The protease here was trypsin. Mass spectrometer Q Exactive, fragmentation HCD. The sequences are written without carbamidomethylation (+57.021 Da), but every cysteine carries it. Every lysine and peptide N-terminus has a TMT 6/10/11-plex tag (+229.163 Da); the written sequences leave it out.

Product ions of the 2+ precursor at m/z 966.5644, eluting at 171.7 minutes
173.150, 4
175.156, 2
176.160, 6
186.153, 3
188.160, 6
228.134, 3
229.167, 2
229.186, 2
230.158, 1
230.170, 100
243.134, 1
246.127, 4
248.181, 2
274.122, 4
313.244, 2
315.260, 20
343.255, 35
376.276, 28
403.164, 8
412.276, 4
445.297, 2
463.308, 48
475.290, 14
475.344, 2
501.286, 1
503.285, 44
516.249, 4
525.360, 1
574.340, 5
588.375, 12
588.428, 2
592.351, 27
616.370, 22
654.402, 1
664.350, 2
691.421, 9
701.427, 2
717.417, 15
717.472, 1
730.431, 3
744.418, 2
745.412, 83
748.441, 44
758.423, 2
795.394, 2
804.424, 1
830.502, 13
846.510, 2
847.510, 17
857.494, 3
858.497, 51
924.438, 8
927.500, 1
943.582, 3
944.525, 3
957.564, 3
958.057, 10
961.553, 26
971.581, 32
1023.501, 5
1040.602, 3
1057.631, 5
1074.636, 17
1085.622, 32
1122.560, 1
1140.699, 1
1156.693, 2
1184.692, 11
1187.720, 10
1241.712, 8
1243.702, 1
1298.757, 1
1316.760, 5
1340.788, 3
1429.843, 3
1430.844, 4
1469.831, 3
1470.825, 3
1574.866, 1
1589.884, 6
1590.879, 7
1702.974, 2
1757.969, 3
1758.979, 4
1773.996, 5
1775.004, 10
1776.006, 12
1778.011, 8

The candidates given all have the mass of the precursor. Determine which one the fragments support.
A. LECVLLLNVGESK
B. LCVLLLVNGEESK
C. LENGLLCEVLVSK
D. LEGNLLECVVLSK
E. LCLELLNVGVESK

It's E: LCLELLNVGVESK. Matched b and y ions by option: 10 for A, 9 for B, 5 for C, 5 for D and 23 for E.

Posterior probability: 0.99
Peak annotations:
376.28,y1
463.31,y2
592.35,y3
691.42,y4
748.44,y5
847.51,y6
961.55,y7
1074.64,y8
1187.72,y9
1316.76,y10
1429.84,y11
1589.88,y12
343.26,b1
503.29,b2
616.37,b3
745.41,b4
858.50,b5
971.58,b6
1085.62,b7
1184.69,b8
1241.71,b9
1340.79,b10
1469.83,b11
445.30,y2-18
574.34,y3-18
730.43,y5-18
944.53,y7-17
1298.76,y10-18
315.26,a1
475.29,a2
588.38,a3
717.42,a4
830.50,a5
943.58,a6
1057.63,a7
1156.69,a8
957.56,precursor-18^2
958.06,precursor-17^2
228.13,internal LN
243.13,internal LE
246.13,internal CL-28
274.12,internal CL
403.16,internal CLE
516.25,internal CLEL
230.17,cleaved tag
1430.84,y11 iso1
1470.83,b11 iso1
1590.88,y12 iso1